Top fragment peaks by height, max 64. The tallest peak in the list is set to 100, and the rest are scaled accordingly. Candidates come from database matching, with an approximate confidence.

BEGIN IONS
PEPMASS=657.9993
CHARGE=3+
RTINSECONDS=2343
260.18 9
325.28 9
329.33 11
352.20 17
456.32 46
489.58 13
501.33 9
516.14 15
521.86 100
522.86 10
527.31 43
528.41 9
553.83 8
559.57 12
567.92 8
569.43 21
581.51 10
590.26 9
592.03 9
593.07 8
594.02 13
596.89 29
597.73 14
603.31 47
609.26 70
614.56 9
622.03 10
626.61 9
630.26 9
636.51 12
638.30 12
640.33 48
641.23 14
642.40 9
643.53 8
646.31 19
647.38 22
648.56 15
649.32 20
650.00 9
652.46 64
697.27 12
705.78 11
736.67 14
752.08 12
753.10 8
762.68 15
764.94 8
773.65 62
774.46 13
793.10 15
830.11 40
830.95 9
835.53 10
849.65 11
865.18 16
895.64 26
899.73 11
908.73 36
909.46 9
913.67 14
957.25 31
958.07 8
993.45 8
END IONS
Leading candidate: RSGAERGPPASAPRGDLMF
Probability correct: 55%
Neutral mass: 1970.976 Da
Peak assignments:
  329.33 b6++
  501.33 b5
  521.86 b16+++
  569.43 b12++
  581.51 y11++
  603.31 b18+++
  640.33 b6-NH3
  641.23 b6-NH3 isotope
  736.67 y14++
  835.53 y7
  865.18 y17++
  908.73 y18++
  993.45 y9

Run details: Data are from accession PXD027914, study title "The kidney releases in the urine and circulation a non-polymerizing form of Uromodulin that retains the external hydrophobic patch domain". The specimen is from Homo sapiens. The protease here was chymotrypsin. MS2 fragmentation method: CID. MS2 resolution: low (0.5 m/z tolerance).